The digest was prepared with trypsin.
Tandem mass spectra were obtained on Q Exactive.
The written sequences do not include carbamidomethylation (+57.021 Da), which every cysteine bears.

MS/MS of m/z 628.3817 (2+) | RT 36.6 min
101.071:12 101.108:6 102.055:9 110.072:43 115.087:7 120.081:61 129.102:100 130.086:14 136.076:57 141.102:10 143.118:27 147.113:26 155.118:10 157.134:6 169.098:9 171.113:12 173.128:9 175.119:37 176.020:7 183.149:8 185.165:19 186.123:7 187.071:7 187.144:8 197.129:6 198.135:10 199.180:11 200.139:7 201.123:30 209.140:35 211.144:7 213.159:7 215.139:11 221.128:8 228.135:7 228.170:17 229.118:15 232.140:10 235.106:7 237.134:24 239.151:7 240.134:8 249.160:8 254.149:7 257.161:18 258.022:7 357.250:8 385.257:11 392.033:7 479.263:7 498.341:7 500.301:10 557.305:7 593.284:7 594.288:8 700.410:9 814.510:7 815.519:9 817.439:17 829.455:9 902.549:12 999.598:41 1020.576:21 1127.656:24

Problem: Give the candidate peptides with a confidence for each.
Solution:
1) KGAPSGFILPIR [99%]

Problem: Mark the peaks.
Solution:
m/z 101.108: a1
m/z 120.081: imm F
m/z 169.098: b2-NH3
m/z 175.119: y1
m/z 186.123: b2
m/z 239.151: b3-H2O
m/z 240.134: b3-NH3
m/z 257.161: b3
m/z 385.257: y3
m/z 498.341: y4
m/z 500.301: y9++
m/z 815.519: y7
m/z 902.549: y8
m/z 999.598: y9
m/z 1127.656: y11

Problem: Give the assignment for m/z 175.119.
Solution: m/z 175.119 represents y1, namely the last residue (R), charge 1+.